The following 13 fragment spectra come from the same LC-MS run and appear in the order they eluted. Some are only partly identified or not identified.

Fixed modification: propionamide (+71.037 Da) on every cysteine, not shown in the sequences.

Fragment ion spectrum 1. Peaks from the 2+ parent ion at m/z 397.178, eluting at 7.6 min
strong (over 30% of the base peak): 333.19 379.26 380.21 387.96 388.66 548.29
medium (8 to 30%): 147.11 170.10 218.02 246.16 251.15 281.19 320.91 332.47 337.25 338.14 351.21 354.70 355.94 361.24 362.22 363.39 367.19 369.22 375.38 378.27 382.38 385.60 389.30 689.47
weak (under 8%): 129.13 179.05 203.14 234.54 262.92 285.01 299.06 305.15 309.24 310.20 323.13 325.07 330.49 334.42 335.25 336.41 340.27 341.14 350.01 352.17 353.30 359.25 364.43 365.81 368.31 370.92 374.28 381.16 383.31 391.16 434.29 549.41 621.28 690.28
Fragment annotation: 129.13: y1-H2O, 147.11: y1, 218.02: y2 or a2, 246.16: b2, 305.15: y3, 387.96: precursor-H2O(2+), 434.29: y4, 548.29: y5, 549.41: y5 isotope
Top candidate: NMNESAK
Probability: 0.90
Theoretical neutral mass: 792.3436 Da
Order not shown by the fragments: N1-M2, S5-A6

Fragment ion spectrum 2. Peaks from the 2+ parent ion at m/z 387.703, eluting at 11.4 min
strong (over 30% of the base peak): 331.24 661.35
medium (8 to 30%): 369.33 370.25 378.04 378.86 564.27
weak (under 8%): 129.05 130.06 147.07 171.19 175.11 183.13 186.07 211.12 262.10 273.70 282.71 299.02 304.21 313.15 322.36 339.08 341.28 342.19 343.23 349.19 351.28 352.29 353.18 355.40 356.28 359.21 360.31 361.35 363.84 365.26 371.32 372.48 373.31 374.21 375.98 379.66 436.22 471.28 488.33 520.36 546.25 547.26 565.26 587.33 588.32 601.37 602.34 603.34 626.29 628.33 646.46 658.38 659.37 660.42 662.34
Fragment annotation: 129.05: y1-H2O, 147.07: y1, 183.13: a2, 211.12: b2, 282.71: y5(2+), 331.24: y6(2+), 378.86: precursor-H2O(2+), 436.22: y4, 546.25: y5-H2O, 547.26: y5-NH3, 564.27: y5, 565.26: y5 isotope, 628.33: b6, 661.35: y6, 662.34: y6 isotope
Top candidate: LPQSSDK
Probability: 0.95
Theoretical neutral mass: 773.3919 Da
Protein match: Penicillin-binding protein 1A (CD630_07810, Q189X7)
Order not shown by the fragments: S4-D6

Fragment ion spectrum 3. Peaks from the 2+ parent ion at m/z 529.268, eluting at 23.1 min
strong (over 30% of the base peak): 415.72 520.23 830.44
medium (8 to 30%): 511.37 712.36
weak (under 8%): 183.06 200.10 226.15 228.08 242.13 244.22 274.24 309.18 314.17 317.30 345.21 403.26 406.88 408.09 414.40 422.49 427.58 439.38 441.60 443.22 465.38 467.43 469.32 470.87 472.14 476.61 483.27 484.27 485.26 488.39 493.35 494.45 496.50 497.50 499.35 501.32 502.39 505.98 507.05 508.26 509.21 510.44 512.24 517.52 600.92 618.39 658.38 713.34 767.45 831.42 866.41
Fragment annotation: 200.10: a2, 228.08: b2, 406.88: y7-H2O(2+), 415.72: y7(2+), 520.23: precursor-H2O(2+), 830.44: y7, 831.42: y7 isotope
Top candidate: QVPDTNEVR
Probability: 0.85
Theoretical neutral mass: 1056.5200 Da
Protein match: Electron transfer flavoprotein small subunit (etfB1, Q188I4)
Order not shown by the fragments: Q1-V2, P3-R9

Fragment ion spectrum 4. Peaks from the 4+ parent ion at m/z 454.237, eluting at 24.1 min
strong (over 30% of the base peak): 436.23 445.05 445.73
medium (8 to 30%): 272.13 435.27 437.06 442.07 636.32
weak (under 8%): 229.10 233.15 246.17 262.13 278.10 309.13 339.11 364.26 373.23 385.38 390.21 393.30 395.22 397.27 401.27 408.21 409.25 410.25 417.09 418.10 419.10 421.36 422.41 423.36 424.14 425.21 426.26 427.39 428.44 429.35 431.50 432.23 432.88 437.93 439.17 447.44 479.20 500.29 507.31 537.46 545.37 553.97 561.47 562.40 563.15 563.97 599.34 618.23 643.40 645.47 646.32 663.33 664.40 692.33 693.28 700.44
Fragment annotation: no assignments
Top candidate: not identified

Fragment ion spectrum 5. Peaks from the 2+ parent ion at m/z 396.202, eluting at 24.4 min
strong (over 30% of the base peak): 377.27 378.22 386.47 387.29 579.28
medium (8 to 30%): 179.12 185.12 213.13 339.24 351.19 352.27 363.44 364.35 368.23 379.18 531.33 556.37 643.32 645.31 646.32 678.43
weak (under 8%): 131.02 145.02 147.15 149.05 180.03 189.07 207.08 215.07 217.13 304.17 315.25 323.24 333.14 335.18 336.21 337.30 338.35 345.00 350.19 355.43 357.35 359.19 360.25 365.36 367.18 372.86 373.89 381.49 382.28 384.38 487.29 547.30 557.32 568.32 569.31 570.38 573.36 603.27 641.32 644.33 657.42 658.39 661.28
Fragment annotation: 147.15: y1, 185.12: a2, 213.13: b2, 333.14: y3, 579.28: y5, 645.31: b6, 661.28: y6-NH3, 678.43: y6
Top candidate: IVDMEGK
Probability: 0.25

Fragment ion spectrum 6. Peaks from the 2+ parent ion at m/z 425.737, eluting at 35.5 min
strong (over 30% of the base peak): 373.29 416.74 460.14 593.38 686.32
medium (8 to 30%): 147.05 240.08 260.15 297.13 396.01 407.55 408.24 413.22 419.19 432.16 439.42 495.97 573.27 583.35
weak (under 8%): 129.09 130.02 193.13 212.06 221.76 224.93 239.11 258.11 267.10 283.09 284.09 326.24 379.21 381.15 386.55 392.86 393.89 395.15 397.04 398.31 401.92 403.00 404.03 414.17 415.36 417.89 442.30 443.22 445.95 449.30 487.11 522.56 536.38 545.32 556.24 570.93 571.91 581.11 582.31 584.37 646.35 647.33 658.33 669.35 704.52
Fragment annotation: 130.02: y1-NH3, 147.05: y1, 240.08: b2-H2O, 260.15: y2, 297.13: b3-H2O, 373.29: y3, 416.74: precursor-H2O(2+), 460.14: b4-H2O, 536.38: y4, 573.27: b5-H2O, 593.38: y5, 686.32: b6-H2O
Top candidate: EQGYLIK
Probability: 0.70

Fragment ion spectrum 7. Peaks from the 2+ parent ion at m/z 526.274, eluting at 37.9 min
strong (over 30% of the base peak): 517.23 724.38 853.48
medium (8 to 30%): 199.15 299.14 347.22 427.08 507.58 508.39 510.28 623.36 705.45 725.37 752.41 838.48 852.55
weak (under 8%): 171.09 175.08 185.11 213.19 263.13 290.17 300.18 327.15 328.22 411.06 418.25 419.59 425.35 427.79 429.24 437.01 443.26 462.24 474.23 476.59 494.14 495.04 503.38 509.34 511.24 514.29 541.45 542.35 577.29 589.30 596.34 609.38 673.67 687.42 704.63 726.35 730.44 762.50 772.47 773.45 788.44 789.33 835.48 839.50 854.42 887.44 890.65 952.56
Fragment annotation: 300.18: b3, 429.24: b4, 510.28: y4, 511.24: y4 isotope, 514.29: a5, 517.23: precursor-H2O(2+), 542.35: b5, 623.36: y5, 752.41: y6
Top candidate: LEGEIATYR
Probability: 0.35

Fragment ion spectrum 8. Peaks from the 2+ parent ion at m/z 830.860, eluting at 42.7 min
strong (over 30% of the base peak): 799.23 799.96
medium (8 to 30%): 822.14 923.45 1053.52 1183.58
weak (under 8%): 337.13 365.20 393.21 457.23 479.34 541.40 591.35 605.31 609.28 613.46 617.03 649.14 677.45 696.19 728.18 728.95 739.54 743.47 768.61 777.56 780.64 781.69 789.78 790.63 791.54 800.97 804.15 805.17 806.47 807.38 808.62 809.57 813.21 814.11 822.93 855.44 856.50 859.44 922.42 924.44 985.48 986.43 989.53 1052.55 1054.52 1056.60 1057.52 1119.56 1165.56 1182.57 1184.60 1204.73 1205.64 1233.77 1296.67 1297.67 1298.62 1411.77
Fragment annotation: no assignments
Top candidate: no reliable match

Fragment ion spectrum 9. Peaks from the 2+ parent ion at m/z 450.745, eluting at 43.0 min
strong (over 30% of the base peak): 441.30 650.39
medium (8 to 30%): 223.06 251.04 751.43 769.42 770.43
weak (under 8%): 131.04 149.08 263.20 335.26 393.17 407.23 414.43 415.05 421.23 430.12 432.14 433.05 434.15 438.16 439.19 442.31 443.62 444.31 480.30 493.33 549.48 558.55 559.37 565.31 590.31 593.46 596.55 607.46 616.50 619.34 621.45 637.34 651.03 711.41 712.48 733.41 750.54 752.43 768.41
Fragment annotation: 223.06: a2, 251.04: b2, 393.17: a4, 421.23: b4, 441.30: precursor-H2O(2+), 480.30: y4, 650.39: y6
Top candidate: SYGIYVAK
Probability: 0.55

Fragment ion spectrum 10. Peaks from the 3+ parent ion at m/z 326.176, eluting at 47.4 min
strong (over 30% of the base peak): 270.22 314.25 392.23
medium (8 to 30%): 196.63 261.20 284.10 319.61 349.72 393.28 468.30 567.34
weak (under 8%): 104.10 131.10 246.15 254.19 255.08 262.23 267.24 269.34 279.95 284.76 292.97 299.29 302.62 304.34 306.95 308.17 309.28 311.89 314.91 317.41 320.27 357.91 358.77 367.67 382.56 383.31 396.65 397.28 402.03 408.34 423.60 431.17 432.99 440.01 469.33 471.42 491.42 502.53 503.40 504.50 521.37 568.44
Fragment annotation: 104.10: imm. M, 196.63: y3(2+), 246.15: y4(2+), 261.20: y2, 284.10: b5-H2O(2+), 349.72: b6-H2O(2+), 367.67: y6(2+), 392.23: y3, 393.28: y3 isotope, 468.30: b4-H2O, 469.33: b4-H2O isotope, 567.34: b5-H2O, 568.44: b5-H2O isotope
Top candidate: ELKDVMNK
Probability: 0.50

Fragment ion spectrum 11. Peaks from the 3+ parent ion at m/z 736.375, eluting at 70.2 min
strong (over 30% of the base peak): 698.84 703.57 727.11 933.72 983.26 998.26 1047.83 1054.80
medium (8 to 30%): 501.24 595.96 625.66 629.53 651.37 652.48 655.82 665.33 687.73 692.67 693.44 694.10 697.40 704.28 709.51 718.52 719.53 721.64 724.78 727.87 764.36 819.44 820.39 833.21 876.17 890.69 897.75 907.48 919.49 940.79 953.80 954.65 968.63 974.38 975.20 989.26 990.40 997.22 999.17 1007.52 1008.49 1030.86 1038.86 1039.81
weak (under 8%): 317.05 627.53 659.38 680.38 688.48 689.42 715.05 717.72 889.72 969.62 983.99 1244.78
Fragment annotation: no assignments
Top candidate: not identified

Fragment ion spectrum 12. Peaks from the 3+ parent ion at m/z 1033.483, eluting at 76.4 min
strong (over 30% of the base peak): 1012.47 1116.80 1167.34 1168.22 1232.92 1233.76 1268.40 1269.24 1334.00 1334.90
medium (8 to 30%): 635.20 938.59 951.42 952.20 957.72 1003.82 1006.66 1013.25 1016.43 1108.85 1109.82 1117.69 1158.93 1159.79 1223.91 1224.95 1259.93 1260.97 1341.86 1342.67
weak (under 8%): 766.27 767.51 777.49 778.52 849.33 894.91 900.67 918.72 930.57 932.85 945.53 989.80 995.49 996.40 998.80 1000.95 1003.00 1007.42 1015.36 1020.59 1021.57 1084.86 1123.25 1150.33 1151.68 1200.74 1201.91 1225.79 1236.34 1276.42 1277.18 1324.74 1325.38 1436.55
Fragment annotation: 635.20: b6, 766.27: b7, 777.49: y6, 849.33: b8-H2O, 938.59: y25(3+), 945.53: y8-H2O, 957.72: y26(3+) or b18-H2O(2+), 1006.66: y18(2+), 1012.47: b9-H2O, 1020.59: y9, 1116.80: y20(2+), 1167.34: y21(2+) or y10, 1232.92: y22(2+), 1268.40: y23(2+), 1341.86: y24(2+)
Top candidate: DLGMM[Oxidation]AMTYGNVYVAQVAM[Oxidation]GADKNQFIK
Probability: 0.45
Runners-up: DLGM[Oxidation]MAMTYGNVYVAQVAM[Oxidation]GADKNQFIK (confidence 0.35)

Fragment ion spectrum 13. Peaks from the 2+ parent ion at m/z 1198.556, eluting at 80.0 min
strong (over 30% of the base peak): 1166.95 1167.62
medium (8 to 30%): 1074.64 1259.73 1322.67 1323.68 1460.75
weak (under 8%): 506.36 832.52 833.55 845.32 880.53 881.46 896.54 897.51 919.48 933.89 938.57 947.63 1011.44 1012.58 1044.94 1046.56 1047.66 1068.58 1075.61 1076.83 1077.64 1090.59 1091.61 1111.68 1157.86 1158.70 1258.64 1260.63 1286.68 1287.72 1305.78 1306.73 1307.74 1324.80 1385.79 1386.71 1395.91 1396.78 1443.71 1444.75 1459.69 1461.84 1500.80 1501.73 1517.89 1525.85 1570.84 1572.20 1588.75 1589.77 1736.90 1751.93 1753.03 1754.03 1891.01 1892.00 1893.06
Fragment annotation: 506.36: y4, 896.54: y7, 919.48: b7-H2O, 1046.56: a8, 1074.64: b8, 1075.61: b8 isotope, 1111.68: b18(2+), 1258.64: a10, 1286.68: b10, 1305.78: y11-NH3, 1322.67: y11, 1323.68: y11 isotope, 1385.79: b11, 1386.71: b11 isotope, 1459.69: y12, 1500.80: b12, 1501.73: b12 isotope, 1588.75: y13, 1751.93: y14, 1891.01: b15
Top candidate: IMWTLYEHPDVDFQDLAM[Oxidation]R
Probability: 0.90
Theoretical neutral mass: 2395.0977 Da
Protein match: Aldehyde-alcohol dehydrogenase (adhE1, Q184F6)
Order not shown by the fragments: I1-L5, P9-D10, F13-D15, L16-M18

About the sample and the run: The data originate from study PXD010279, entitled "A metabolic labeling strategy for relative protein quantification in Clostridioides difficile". Taxonomy: Clostridioides difficile 630. Cytosolic protein from sonicated cells, 14N sample mixed 1:1 with 15N heavy standard, SDS-PAGE with 10 gel slices, in-gel trypsin digestion, iRT peptides; nanoLC C18 80 min gradient, LTQ Orbitrap Velos Pro, top-20 DDA. Sample conditions: strain: 630Δerm; material: cells; extract: cytosolic protein fraction; medium: brain heart infusion (BHI) complex medium; time: late exponential phase; internal standard: 15N-labelled cells grown on 15N-CDCM. Protein digestion was performed with trypsin. The instrument in this experiment was LTQ Orbitrap Velos; ions were fragmented by CID. Fragment tolerance: 0.5 m/z.